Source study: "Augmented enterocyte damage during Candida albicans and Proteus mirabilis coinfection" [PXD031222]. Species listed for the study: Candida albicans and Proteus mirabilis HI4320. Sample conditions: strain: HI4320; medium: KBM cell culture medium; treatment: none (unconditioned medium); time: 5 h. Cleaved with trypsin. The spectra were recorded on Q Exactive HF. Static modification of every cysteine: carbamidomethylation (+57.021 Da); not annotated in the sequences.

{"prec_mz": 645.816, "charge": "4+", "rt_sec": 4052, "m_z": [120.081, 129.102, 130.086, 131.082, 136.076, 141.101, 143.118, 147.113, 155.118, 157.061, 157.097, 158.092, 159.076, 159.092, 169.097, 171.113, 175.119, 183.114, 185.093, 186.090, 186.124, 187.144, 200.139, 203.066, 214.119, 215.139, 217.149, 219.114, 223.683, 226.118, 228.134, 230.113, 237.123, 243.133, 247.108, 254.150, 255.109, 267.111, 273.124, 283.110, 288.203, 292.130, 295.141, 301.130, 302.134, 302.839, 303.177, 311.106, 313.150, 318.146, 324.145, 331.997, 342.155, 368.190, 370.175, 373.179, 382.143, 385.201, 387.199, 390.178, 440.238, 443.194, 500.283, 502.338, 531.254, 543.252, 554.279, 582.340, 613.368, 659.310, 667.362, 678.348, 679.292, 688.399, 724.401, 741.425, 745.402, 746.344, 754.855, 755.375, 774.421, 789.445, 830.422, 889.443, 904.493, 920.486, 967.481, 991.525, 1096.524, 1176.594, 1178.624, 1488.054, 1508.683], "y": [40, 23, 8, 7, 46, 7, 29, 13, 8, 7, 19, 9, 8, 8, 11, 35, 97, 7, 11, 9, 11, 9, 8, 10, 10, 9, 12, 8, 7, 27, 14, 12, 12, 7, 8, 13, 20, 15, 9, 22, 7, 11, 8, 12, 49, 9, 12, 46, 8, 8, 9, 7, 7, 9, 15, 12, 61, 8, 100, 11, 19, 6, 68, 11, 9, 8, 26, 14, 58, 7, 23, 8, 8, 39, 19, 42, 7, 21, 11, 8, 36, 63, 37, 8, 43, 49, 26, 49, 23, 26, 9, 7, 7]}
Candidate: SPQFTQGLNVAGFHEHYINHQR (high, 99%)
Modified residues: none
Calculated mass: 2579.2418 Da
Backbone bonds with an ion: 12 of 21
Source protein: Alpha-acetolactate decarboxylase (budA, B4EVP4)
Species: Proteus mirabilis
Precursor neutral mass: 2579.235 Da
Peak labels:
ion	m/z
imm F	120.081
imm Y	136.076
a2	157.097
y1-NH3	158.092
y1	175.119
b2	185.093
int. VAG	228.134
b3-H2O	295.141
y2	303.177
b3	313.150
int. GFH	342.155
y3	440.238
b4-NH3	443.194
b5-H2O	543.252
y4	554.279
int. PQFTQG	659.310
y5	667.362
b7	746.344
y12++	754.855
y6	830.422
y7	967.481
y8	1096.524